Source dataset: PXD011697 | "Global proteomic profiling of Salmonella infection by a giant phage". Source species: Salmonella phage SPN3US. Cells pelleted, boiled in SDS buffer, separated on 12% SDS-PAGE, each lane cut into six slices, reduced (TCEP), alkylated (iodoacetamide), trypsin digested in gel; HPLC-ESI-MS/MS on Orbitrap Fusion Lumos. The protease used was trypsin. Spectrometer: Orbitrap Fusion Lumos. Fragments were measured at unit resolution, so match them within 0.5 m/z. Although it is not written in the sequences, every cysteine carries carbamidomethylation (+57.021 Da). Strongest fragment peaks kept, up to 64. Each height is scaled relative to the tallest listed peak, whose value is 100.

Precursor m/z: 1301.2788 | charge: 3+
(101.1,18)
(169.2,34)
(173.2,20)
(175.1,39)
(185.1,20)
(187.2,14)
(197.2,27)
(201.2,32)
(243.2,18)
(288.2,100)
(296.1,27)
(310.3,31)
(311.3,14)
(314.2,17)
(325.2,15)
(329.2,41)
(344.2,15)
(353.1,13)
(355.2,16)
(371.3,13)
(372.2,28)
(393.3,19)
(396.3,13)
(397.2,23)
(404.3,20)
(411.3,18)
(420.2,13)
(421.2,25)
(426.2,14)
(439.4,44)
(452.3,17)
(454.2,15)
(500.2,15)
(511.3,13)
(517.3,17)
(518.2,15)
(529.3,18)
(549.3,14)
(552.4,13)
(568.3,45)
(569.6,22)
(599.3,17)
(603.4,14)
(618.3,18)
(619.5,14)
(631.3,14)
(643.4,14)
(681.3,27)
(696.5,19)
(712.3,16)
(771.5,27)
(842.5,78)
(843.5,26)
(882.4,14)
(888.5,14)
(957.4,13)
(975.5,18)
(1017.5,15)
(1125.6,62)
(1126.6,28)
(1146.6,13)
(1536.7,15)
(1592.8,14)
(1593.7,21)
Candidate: GEPSEGM(ox)LCSFSELGISDDHSGIIELPADAPLGTDIR
Confidence: high
Formula: C165H261N43O62S2
Mass error: +2.9 ppm
Explained intensity: 26%
Bonds covered: 7 of 36
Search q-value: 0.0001
Interpreted peaks:
y1	175.1
y2	288.2
b4-H2O	353.1
b4	371.3
b5	500.2
y7	771.5
y8	842.5
y8 isotope	843.5
y9 or b18^2	957.4
y11	1125.6